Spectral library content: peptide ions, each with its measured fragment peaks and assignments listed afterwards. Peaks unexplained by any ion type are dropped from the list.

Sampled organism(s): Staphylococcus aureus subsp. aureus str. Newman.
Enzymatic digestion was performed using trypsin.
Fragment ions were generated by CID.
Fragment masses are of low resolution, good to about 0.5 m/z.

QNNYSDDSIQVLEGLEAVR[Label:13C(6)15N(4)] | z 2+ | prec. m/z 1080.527
355.4	8 "y3"
484.3	10 "y4"
503.2	8 "b4-NH3"
654.4	47 "y6"
655.5	8 "y6 13C"
704.3	10 "b6-H2O"
765.3	8 "y7-H2O"
783.5	44 "y7"
784.5	10 "y7 13C"
819.4	15 "b7-H2O"
896.5	100 "y8"
897.6	27 "y8 13C"
907.4	7 "b8-NH3"
950.7	12 "y17-H2O^2+"
995.6	38 "y9"
996.7	9 "y9 13C"
1037.3	11 "b9"
1106.7	8 "y10-NH3"
1123.8	50 "y10"
1124.8	18 "y10 13C"
1165.7	8 "b10"
1236.7	16 "y11"
1246.7	8 "b11-H2O"
1247.7	36 "b11-NH3"
1248.7	15 "b11-NH3 13C"
1264.7	9 "b11"
1265.7	7 "b11 13C"
1323.8	29 "y12"
1325.0	14 "y12 13C"
1360.8	13 "b12-NH3"
1439.0	21 "y13"
1439.9	7 "y13 13C"
1489.7	8 "b13-NH3"
1506.7	11 "b13"
1507.7	9 "b13 13C"
1554.0	9 "y14"
1640.9	23 "y15"
1642.0	14 "y15 13C"
Posterior probability: 0.99

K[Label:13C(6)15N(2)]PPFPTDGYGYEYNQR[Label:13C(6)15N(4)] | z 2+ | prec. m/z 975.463
478.4	2 "b4"
590.4	3 "y4"
719.5	2 "y5"
737.1	10 "y12^2+"
773.6	4 "b7-H2O"
791.6	18 "b7"
792.6	6 "b7 13C"
859.3	16 "y14^2+"
907.8	100 "y15^2+"
939.7	4 "y7"
940.7	1 "y7 13C"
966.6	3 "prec-H2O^2+"
1159.6	41 "y9"
1160.7	16 "y9 13C"
1274.8	2 "y10"
1472.8	15 "y12"
1473.8	9 "y12 13C"
1619.9	10 "y13"
1717.0	11 "y14"
1718.0	7 "y14 13C"
Posterior probability: 0.99

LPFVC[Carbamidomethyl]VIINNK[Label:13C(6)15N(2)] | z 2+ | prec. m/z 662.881
358.3	11 "b3"
383.3	12 "y3"
429.3	12 "a4"
457.4	9 "b4"
496.4	19 "y4"
557.9	7 "y9^2+"
606.4	100 "y10^2+"
609.5	19 "y5"
617.4	10 "b5"
653.6	39 "prec-H2O^2+"
708.6	20 "y6"
716.5	17 "b6"
829.5	33 "b7"
868.6	74 "y7"
942.7	15 "b8"
967.8	33 "y8"
1039.7	6 "b9-NH3"
1114.7	34 "y9"
1211.8	6 "y10"
Posterior probability: 0.99

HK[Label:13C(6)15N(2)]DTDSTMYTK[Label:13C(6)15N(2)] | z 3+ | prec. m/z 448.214
303.3	81 "b5^2+"
419.3	77 "y3"
550.3	100 "y4"
603.5	28 "y10^2+"
651.4	58 "y5"
738.5	66 "y6"
Posterior probability: 0.99